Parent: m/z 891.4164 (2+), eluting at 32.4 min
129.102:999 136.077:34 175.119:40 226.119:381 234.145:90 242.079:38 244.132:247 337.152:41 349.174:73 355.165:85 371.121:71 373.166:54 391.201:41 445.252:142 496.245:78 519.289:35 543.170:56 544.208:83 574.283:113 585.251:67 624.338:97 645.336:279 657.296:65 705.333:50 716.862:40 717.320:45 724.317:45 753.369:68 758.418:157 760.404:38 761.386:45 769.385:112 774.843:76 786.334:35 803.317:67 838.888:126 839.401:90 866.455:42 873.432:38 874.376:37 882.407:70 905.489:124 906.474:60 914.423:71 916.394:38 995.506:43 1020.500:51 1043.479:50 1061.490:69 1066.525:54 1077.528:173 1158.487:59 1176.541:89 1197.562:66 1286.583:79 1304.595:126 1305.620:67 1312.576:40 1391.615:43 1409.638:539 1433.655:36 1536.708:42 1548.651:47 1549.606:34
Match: [Acetyl]-SDKPDMAEIEKFDKS [secure]
Modified residues: acetylation on the N-terminus; Matched intensity: 33%; From protein: Thymosin beta-4 (TMSB4X, P62328); Position in protein: 2-16
Fragment assignments:
| m/z | ion |
|---|---|
| 234.145 | y2 |
| 349.174 | y3 |
| 355.165 | b3-H2O |
| 373.166 | b3 |
| 496.245 | y4 |
| 519.289 | int(KFDK) |
| 585.251 | b5 |
| 624.338 | y5 |
| 705.333 | y12^2 |
| 717.320 | b12^2 |
| 753.369 | y6 |
| 769.385 | y13^2 |
| 774.843 | b13^2 |
| 838.888 | b14^2 |
| 866.455 | y7 |
| 882.407 | p-H2O^2 |
| 995.506 | y8 |
| 1066.525 | y9 |
| 1158.487 | b10 |
| 1197.562 | y10 |
| 1286.583 | b11 |
| 1312.576 | y11 |
| 1409.638 | y12 |
| 1433.655 | b12 |
| 1548.651 | b13 |

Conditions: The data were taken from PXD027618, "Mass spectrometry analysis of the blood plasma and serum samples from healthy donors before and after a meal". The sample is from Homo sapiens. Sample details: material: blood serum; clinical group: healthy; extract: endogenous peptides (below 10 kDa ultrafiltrate, C18 desalted). A protease was not used on the sample before the peptides were measured. Instrument = Q Exactive HF.